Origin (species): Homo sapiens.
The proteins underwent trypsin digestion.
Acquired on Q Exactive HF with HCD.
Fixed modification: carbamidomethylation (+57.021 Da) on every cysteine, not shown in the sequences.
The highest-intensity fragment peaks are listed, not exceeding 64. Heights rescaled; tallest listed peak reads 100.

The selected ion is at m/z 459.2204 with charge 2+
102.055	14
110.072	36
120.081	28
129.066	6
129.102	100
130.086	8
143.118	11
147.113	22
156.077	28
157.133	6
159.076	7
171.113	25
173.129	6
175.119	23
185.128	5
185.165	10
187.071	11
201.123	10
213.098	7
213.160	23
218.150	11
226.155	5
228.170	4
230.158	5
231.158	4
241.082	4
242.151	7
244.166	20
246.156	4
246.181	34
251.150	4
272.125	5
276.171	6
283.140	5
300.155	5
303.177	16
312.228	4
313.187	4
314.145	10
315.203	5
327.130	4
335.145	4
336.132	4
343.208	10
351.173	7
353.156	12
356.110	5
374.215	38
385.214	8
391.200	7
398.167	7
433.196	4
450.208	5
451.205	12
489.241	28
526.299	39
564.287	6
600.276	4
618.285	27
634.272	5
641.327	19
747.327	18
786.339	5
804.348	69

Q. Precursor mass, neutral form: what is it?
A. 916.426 Da = 2 × (m/z − 1.00728).

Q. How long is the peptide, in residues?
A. The peptide is 9 residues long.

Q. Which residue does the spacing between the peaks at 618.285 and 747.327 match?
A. Taking the difference yields 129.042, in agreement with glutamate (E), residue mass 129.043.

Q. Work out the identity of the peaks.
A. 175.119 [y1], 246.156 [y2], 303.177 [y3], 374.215 [y4], 489.241 [y5], 618.285 [y6], 747.327 [y7], 804.348 [y8], 171.113 [b2], 300.155 [b3], 600.276 [y6-H2O], 786.339 [y8-H2O], 143.118 [a2], 102.055 [imm E]

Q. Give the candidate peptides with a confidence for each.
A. LGEEDAGAR
Estimated confidence: almost certain

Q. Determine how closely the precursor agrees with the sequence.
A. We calculate m/z 459.2198, so the error is +1.3 ppm.

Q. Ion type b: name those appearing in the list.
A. b2 and b3.

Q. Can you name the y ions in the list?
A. y1, y2, y3, y4, y5, y6, y7 and y8.

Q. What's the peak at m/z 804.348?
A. m/z 804.348 is due to y8, that is, the last 8 residues (GEEDAGAR), charge 1+.